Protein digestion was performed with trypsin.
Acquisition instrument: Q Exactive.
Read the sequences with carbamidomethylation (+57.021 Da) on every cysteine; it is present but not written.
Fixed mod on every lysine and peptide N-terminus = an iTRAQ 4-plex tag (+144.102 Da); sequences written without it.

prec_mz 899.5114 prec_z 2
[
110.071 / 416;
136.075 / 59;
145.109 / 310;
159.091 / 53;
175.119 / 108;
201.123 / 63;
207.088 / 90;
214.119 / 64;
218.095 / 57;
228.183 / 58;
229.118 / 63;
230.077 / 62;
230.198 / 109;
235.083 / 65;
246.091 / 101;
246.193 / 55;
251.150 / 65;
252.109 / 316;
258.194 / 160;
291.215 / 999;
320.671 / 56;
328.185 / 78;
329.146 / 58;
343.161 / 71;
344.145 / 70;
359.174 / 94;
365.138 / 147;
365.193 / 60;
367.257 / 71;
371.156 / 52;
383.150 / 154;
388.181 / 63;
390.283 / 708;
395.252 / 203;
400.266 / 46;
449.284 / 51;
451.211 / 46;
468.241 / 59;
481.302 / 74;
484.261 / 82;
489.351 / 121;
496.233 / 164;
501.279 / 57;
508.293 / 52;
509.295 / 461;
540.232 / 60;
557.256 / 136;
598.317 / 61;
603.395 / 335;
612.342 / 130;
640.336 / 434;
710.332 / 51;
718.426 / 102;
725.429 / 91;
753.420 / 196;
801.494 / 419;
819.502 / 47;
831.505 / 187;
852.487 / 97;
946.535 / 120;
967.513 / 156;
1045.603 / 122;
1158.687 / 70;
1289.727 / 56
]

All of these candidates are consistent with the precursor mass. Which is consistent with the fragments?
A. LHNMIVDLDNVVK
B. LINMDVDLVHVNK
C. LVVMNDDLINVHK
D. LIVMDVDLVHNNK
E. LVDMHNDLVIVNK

A
Number of matched b and y ions: 19 for A, 2 for B, 2 for C, 2 for D and 2 for E.

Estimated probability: 99%
Fragment assignments:
ion	m/z
y1	291.215
y2	390.283
b3	509.295
b4	640.336
imm. H	110.071
y4	603.395
internal-HN	252.109
whole tag	145.109
b2	395.252
b5	753.420
y6	831.505
internal-HNMI	496.233
b1	258.194
b7	967.513
internal-HNM	383.150
a4	612.342
y8	1045.603
y3	489.351
y7	946.535
a1	230.198
y5	718.426
internal-NM	246.091
b6	852.487
internal-NMI	359.174
a5	725.429
b7²⁺	484.261
internal-IVD	328.185
a3	481.302
a2	367.257
internal-LDN	343.161
y9	1158.687
internal-DLD	344.145
internal-NV	214.119
internal-DL-CO	201.123
internal-DL	229.118
internal-DN	230.077
b9²⁺	598.317
internal-DNV	329.146
internal-NM-CO	218.095
y10	1289.727